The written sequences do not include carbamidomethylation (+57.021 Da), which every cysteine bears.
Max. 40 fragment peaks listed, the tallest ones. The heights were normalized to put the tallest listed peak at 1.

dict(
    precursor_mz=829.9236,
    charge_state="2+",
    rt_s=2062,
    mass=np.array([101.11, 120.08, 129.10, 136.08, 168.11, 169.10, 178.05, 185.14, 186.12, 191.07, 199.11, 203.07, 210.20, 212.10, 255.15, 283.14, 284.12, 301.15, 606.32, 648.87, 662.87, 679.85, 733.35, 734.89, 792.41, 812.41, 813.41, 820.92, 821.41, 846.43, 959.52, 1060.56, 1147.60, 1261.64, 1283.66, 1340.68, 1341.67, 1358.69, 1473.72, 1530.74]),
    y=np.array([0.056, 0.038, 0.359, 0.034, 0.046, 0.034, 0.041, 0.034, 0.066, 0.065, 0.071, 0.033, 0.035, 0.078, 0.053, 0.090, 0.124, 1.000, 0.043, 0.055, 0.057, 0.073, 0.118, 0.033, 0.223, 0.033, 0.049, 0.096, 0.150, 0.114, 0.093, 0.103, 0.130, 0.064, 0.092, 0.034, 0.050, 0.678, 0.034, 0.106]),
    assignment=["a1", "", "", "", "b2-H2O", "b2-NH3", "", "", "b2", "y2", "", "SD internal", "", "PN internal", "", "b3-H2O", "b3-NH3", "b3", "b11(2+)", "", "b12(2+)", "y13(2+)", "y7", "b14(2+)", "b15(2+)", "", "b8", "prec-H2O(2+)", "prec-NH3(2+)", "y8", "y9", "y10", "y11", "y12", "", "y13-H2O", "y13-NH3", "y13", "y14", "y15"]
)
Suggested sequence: KGDPNSTIIRELGSDG
Confidence: very high, 99%
PTMs: none
Monoisotopic mass: 1657.8271 Da
Precursor error: +3.3 ppm
Backbone bonds with an ion: 13 of 15
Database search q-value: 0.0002

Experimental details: The material is from Macrostomum lignano. Conditions of this sample: strain: DV1; material: tail tissue; extract: deglycosylated. Digestion enzyme: Lys-N. For these measurements the instrument was Q Exactive and fragmentation was done by HCD.